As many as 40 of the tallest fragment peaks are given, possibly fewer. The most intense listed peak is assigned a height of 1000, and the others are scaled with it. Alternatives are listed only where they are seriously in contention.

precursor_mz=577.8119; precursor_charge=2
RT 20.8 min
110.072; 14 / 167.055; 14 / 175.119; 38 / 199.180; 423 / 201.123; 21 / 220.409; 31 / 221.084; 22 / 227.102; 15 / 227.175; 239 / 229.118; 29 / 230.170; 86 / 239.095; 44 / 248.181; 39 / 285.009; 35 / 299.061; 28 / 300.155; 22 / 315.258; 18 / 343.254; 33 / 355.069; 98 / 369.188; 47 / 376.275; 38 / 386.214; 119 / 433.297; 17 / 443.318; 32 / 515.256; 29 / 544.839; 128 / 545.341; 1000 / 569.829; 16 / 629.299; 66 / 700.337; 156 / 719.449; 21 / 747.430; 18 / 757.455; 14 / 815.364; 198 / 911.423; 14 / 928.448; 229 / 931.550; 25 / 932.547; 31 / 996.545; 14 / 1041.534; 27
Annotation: y1 +R at 175.12 | y3 +PN at 386.21 | y4 +E at 515.26 | y5 +N at 629.30 | y6 +A at 700.34 | y7 +D at 815.36 | y8 +L at 928.45 | y9 +L at 1041.53 | b2 +LL at 227.18 | y3-NH3 at 369.19 | y8-NH3 at 911.42 | a2 at 199.18 | internal LD-CO at 201.12 | internal EP at 227.10 | internal LD at 229.12 | internal LDA at 300.16
First choice: LLLDANEPNR
ID confidence: 0.99
Next best: none in contention
Modified residues: none; Calculated monoisotopic mass: 1153.6091 Da; Error: +0.1 ppm; Intensity explained: 48%; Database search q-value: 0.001; Taxon: Oceanidesulfovibrio marinus; Residues the ladder does not order: P8-N9

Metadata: Sample origin: Oceanidesulfovibrio marinus. Sample conditions: run type: fraction series; strain: CS1; material: cells. Peptides were generated by digestion with trypsin. Fragmentation was carried out by HCD, with Q Exactive Plus as the instrument.